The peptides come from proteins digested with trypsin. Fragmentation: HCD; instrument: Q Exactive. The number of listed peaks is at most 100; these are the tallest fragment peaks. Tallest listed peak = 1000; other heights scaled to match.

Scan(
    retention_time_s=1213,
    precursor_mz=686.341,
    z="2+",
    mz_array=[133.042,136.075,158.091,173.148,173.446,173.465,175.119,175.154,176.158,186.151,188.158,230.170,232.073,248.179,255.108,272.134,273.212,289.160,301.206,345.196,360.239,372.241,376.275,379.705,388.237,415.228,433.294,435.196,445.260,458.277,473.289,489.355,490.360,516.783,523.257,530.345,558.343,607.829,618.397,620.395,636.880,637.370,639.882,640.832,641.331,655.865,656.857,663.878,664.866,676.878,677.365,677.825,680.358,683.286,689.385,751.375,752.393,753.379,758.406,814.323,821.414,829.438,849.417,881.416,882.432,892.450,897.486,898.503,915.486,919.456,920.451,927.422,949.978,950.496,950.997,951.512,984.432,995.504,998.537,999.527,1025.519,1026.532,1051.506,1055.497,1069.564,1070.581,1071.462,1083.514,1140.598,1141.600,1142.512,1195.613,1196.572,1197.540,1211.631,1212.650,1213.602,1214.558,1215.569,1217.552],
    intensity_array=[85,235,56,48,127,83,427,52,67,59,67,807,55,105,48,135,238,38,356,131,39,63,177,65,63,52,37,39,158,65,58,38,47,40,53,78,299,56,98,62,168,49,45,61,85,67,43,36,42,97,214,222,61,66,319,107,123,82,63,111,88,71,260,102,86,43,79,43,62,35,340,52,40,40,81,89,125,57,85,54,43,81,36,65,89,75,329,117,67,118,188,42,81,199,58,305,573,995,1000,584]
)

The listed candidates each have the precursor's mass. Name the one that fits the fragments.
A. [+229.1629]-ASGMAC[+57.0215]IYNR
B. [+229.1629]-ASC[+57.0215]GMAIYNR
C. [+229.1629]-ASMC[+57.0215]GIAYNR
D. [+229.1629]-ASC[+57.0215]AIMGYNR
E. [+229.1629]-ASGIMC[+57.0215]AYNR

Best fit: E
Per candidate, the matched b and y ions number 11 for A, 9 for B, 11 for C, 10 for D and 17 for E.

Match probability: 0.99
Fragment annotation: 133.042 [immonium C(cam)], 136.075 [immonium Y], 158.091 [y(1)-17], 175.119 [y(1)], 230.170 [intact tag], 272.134 [y(2)-17], 273.212 [a(1)], 289.160 [y(2)], 301.206 [b(1)], 360.239 [a(2)], 388.237 [b(2)], 435.196 [y(3)-17], 445.260 [b(3)], 523.257 [y(4)], 530.345 [a(4)], 558.343 [b(4)], 677.825 [prec-17(2+)], 683.286 [y(5)], 689.385 [b(5)], 814.323 [y(6)], 821.414 [a(6)], 849.417 [b(6)], 892.450 [a(7)], 920.451 [b(7)], 927.422 [y(7)], 984.432 [y(8)], 1071.462 [y(9)], 1083.514 [b(8)], 1197.540 [b(9)]